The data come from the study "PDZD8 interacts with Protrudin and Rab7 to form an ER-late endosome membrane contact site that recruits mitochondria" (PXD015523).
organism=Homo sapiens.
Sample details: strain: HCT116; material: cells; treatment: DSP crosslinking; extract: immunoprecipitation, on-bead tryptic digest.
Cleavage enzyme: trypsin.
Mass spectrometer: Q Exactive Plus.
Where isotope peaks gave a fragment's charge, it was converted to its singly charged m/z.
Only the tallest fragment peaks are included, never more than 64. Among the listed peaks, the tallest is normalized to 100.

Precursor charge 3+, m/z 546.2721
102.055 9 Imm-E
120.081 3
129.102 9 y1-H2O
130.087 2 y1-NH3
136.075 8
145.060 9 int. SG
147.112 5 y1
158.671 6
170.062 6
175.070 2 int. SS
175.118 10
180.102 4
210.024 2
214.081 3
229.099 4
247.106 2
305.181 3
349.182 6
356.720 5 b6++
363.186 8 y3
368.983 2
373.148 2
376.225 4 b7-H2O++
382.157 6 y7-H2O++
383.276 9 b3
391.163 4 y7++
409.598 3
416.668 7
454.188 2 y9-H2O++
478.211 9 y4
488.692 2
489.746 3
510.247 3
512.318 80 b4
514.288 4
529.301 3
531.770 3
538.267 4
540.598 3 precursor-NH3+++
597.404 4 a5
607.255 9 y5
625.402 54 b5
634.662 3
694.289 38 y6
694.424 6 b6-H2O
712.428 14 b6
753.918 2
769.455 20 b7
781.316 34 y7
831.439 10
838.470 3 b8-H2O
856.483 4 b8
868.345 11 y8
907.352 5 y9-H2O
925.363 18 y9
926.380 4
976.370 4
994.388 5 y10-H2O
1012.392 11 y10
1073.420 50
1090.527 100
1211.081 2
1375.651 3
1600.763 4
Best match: RILELSGSSSEDSEK
P(correct): 99%
Alternatives: n/a
Molecular formula: C66H113N19O29
Theoretical neutral mass: 1635.7952 Da
Precursor mass error: -0.4 ppm
Share of listed intensity explained: 59%
Bonds covered: 11 of 14
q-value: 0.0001
Source protein: DNA-dependent protein kinase catalytic subunit (PRKDC, P78527)
Organism: Homo sapiens
Order not shown by the fragments: R1-L3, S13-E14